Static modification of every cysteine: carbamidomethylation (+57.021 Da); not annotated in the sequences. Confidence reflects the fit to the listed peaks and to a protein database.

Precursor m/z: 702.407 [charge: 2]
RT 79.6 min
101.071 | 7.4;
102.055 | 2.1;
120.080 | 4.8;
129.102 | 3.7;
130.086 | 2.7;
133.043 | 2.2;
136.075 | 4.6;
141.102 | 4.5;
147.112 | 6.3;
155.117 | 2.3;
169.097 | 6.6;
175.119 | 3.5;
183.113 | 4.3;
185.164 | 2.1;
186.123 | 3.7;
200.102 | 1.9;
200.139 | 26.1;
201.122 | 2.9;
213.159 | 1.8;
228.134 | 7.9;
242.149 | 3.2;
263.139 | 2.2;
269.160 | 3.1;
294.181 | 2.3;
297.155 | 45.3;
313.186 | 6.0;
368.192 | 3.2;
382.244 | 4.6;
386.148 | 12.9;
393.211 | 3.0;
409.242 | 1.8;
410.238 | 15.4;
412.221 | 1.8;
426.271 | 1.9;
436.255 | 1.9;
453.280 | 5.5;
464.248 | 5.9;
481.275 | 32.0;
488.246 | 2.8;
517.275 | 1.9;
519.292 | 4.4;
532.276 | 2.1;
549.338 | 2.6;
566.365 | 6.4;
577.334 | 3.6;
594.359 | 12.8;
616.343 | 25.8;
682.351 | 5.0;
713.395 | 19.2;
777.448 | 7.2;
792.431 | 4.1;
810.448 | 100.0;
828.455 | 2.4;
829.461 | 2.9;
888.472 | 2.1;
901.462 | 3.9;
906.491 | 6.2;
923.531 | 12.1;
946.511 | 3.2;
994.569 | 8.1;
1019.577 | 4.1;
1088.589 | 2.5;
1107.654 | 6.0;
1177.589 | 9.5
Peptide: PAQLALPPPPQFK
ID confidence: secure, 99%
Mods: none
Calculated mass: 1402.7973 Da
Intensity explained: 71%
Bond coverage: 10 of 12
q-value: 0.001
Protein: VHS domain-containing protein (AXG93_1276s1050, A0A176WGY4)
Organism: Marchantia polymorpha
Precursor neutral mass: 1402.799 Da
Stretches of unproven order: P1-A2, P10-Q11
Fragment assignments: 147.11 is y1; 294.18 is y2; 519.29 is y4; 616.34 is y5; 713.40 is y6; 810.45 is y7; 923.53 is y8; 994.57 is y9; 1107.65 is y10; 169.10 is b2; 297.16 is b3; 410.24 is b4; 481.28 is b5; 594.36 is b6; 129.10 is y1-H2O; 130.09 is y1-NH3; 393.21 is b4-NH3; 464.25 is b5-NH3; 577.33 is b6-NH3; 141.10 is a2; 269.16 is a3; 382.24 is a4; 453.28 is a5; 566.37 is a6; 200.10 is int AQ; 242.15 is int QL; 313.19 is int AQL; 426.27 is int QLAL; 517.28 is int PPPPQ; 101.07 is imm. Q; 120.08 is imm. F

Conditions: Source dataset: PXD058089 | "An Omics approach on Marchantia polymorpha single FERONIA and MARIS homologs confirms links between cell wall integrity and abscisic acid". Source organism: Marchantia polymorpha. The sample: run type: fraction series; material: thallus with rhizoids; pooled conditions: Tak-1, Tak-2, Mpfer-1, Mpmri-1; extract: strong cation exchange fractionation; fraction: SCX fraction 5. Proteins were proteolysed with trypsin. The measurements used Q Exactive Plus as the mass spectrometer and HCD for fragmentation.